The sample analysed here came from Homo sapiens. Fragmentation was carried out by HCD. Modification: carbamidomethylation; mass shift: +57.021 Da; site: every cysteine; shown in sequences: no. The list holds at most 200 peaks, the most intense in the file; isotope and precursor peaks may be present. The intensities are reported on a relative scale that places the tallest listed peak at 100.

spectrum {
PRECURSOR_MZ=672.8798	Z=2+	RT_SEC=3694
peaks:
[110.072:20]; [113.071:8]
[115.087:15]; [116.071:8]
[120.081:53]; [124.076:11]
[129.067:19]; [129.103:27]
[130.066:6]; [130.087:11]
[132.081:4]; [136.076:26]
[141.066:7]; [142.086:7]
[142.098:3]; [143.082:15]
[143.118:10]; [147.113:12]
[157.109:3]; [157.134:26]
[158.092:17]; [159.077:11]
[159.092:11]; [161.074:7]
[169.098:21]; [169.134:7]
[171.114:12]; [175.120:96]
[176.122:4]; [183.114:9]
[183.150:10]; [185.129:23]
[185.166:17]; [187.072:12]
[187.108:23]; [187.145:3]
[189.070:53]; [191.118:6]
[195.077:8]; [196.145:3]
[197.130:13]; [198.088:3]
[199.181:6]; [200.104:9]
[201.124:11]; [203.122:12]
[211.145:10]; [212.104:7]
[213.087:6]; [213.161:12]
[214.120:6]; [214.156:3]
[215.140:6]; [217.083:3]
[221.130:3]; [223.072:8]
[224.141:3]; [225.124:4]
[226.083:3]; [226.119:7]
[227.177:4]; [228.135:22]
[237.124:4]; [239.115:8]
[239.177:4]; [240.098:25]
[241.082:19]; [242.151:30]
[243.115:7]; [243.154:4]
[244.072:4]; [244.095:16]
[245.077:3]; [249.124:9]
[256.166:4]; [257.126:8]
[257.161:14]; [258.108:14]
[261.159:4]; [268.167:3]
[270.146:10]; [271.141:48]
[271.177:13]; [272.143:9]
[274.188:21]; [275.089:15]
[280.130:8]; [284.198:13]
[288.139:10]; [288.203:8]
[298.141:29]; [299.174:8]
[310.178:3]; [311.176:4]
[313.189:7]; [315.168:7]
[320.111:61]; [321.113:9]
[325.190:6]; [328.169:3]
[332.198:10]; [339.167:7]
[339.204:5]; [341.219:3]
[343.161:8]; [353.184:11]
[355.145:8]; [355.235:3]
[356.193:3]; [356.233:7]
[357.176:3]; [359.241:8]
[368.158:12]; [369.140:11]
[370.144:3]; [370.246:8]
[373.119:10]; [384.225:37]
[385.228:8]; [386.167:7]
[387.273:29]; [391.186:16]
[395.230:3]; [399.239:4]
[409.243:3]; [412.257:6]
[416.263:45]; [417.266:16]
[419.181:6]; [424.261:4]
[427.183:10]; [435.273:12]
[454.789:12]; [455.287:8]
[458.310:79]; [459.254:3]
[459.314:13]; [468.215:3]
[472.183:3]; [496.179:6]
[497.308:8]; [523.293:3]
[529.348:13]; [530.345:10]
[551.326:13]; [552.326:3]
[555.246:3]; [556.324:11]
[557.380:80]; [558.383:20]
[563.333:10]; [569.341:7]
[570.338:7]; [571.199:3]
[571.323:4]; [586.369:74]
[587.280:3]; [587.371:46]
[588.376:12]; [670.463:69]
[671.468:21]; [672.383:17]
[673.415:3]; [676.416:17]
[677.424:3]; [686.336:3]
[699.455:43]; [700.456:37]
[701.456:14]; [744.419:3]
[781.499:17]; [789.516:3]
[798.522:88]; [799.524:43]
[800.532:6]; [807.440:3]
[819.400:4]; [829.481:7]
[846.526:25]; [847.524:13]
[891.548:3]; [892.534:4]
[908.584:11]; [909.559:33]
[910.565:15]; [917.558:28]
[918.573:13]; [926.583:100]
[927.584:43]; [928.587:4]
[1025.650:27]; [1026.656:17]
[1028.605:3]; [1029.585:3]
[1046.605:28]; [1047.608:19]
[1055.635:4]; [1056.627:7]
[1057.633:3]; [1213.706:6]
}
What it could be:
#1 MGMVQQLVALVR - 99%
Molecular formula: C58H105N17O15S2
Calculated mass: 1343.7417 Da
Matched intensity: 37%
Bonds covered: 11 of 11
Protein: Hsp70-binding protein 1 (HSPBP1, Q9NZL4)
Position in protein: 271-282
Organism: Homo sapiens
Precursor neutral mass: 1343.745 Da
Interpreted peaks:
926.583 y8
175.120 y1
798.522 y7
557.380 y5
458.310 y4
670.463 y6
320.111 b3
189.070 b2
927.584 y8 13C
799.524 y7 13C
909.559 y8-NH3
387.273 y3
1025.650 y9
671.468 y6 13C
274.188 y2
558.383 y5 13C
1026.656 y9 13C
781.499 y7-NH3
158.092 y1-NH3
391.186 a4
910.565 y8-NH3 13C
257.161 y2-NH3
459.314 y4 13C
284.198 internal LVA
288.139 internal GMV
321.113 b3 13C
370.246 y3-NH3
161.074 a2
1213.706 y11
419.181 b4
412.257 internal QLVA
800.532 y7 13C2
176.122 y1 13C
928.587 y8 13C2
341.219 internal QLV
356.193 internal VQQ
157.109 y1-H2O